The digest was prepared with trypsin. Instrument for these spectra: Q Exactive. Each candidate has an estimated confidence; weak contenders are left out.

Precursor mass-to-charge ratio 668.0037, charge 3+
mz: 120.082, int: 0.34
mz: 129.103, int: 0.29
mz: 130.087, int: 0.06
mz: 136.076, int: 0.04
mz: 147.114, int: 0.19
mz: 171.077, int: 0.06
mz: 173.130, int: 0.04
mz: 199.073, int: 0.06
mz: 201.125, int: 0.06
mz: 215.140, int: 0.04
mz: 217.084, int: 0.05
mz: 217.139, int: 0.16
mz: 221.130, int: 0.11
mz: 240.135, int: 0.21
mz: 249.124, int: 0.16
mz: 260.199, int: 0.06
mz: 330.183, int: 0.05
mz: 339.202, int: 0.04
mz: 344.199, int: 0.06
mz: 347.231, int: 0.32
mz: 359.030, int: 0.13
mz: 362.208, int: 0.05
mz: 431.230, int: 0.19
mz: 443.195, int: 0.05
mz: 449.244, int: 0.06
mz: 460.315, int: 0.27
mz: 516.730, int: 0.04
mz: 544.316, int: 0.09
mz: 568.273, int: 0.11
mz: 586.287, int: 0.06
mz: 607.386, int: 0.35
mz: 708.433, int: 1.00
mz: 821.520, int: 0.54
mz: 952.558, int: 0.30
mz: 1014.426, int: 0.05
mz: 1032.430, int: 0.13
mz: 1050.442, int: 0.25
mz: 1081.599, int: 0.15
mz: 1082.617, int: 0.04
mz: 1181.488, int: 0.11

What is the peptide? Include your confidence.
EKVNDM[Oxidation]TSEMITFLSIK, probability 99%

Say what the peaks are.
y6 = 708.433, y7 = 821.520, y5 = 607.386, imm F = 120.082, y3 = 347.231, y8 = 952.558, y1-H2O = 129.103, y4 = 460.315, b9 = 1050.442, b2-H2O = 240.135, y1 = 147.114, TF internal = 249.124, y9 = 1081.599, b9-H2O = 1032.430, b5-H2O = 568.273, b10 = 1181.488, TF-CO internal = 221.130, ITF-H2O internal = 344.199, b5 = 586.287, TFLS internal = 449.244, LS internal = 201.125, y1-NH3 = 130.087, SE-H2O internal = 199.073, y2 = 260.199, SE internal = 217.084, ITF internal = 362.208, b3-H2O = 339.202, IT internal = 215.140, LS-CO internal = 173.130